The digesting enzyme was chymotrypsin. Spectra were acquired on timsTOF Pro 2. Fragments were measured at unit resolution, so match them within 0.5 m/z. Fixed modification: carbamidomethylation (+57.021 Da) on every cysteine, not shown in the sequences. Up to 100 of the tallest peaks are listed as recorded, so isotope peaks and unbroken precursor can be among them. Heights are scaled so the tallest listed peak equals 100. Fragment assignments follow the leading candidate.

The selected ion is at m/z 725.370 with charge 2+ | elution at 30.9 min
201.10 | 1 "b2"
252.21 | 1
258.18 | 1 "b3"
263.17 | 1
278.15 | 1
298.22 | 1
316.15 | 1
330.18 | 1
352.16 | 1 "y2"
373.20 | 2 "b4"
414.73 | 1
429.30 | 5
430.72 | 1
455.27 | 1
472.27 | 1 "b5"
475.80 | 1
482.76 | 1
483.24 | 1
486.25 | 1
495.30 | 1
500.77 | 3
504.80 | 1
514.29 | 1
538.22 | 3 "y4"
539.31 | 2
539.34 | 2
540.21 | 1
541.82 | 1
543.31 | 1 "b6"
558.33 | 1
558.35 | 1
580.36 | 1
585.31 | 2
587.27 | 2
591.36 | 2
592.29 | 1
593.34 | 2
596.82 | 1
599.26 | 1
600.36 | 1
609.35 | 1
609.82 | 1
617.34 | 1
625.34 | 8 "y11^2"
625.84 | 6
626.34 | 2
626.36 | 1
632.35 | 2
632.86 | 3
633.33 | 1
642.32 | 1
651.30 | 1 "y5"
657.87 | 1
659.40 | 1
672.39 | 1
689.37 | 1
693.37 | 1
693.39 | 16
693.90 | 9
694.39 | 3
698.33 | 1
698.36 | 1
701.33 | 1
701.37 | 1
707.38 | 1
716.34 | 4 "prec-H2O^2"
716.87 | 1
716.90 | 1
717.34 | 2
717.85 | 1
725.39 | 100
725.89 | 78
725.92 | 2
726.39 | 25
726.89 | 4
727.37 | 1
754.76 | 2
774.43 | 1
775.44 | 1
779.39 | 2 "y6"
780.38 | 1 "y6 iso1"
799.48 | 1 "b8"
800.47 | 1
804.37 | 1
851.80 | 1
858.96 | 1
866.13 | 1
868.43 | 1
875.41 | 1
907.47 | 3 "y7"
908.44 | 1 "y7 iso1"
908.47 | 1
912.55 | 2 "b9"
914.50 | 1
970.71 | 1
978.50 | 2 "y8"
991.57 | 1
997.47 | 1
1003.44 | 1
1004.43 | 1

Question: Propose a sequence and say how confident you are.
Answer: SIGDVAKKLGEM[+15.9949]W (98%)

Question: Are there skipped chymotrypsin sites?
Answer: The peptide has 1, after L9.

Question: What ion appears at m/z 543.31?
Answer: At m/z 543.31: b6, corresponding to the first 6 residues (SIGDVA), charge 1+.

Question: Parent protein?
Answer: High mobility group protein B1 (HMGB1, P09429), residues 121 to 133; number of other genes with the same peptide: 2.

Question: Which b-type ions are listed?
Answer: b2, b3, b4, b5, b6, b8 and b9.